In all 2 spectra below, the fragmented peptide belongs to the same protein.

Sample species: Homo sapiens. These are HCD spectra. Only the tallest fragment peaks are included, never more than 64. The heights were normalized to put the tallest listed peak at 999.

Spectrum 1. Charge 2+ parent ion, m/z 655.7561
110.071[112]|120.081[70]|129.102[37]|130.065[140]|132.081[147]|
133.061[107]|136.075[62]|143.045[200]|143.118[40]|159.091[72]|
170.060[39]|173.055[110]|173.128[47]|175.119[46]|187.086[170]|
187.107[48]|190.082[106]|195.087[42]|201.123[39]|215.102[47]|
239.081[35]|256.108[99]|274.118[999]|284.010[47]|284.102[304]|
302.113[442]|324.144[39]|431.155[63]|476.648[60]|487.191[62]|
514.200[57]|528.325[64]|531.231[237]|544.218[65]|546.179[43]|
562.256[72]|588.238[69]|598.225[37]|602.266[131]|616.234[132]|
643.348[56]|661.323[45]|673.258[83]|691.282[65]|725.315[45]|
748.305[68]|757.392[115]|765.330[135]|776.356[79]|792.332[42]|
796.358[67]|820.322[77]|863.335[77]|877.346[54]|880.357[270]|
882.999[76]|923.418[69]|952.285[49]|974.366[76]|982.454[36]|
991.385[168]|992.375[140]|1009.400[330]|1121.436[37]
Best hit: DWEDYAHGFGN
Assignment confidence: confident, 99%
Peak labels:
m/z 110.071: imm H
m/z 120.081: imm F
m/z 133.061: y1
m/z 136.075: imm Y
m/z 159.091: imm W
m/z 173.055: y2-17
m/z 190.082: y2
m/z 195.087: internal-HG
m/z 274.118: a2
m/z 284.102: b2-18
m/z 302.113: b2
m/z 431.155: b3
m/z 487.191: internal-DYAH
m/z 514.200: y5-17
m/z 531.231: y5
m/z 546.179: b4
m/z 602.266: y6
m/z 748.305: y7-17
m/z 765.330: y7
m/z 863.335: y8-17
m/z 880.357: y8
m/z 974.366: b8
m/z 991.385: y9-18
m/z 992.375: y9-17
m/z 1009.400: y9
m/z 1121.436: b9

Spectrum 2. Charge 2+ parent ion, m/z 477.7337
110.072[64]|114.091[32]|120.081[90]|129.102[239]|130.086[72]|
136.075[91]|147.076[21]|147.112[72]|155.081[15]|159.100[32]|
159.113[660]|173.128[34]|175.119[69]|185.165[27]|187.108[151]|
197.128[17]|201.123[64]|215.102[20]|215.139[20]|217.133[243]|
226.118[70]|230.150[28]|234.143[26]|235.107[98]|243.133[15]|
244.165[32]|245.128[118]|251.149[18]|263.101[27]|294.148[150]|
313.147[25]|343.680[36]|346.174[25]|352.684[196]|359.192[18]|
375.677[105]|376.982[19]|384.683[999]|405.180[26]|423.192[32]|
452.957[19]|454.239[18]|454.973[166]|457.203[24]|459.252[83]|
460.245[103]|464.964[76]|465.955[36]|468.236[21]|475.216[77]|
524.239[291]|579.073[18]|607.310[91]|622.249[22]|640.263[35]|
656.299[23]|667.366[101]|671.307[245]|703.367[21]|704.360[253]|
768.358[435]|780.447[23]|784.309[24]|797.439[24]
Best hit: SVPFTEM(ox)K
Assignment confidence: confident, 99%
Peak labels:
m/z 120.081: imm F
m/z 129.102: y1-18
m/z 130.086: y1-17
m/z 147.112: y1
m/z 159.113: a2
m/z 187.108: b2
m/z 197.128: internal-VP
m/z 217.133: internal-PF-28
m/z 230.150: y2-64
m/z 245.128: internal-PF
m/z 294.148: y2
m/z 346.174: internal-PFT
m/z 352.684: y6-64(2+)
m/z 359.192: y3-64
m/z 375.677: y6-18(2+)
m/z 384.683: y6(2+)
m/z 405.180: y3-18
m/z 423.192: y3
m/z 475.216: internal-PFTE
m/z 524.239: y4
m/z 607.310: y5-64
m/z 671.307: y5
m/z 704.360: y6-64
m/z 768.358: y6

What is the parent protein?
Tenascin-X (TNXB, P22105).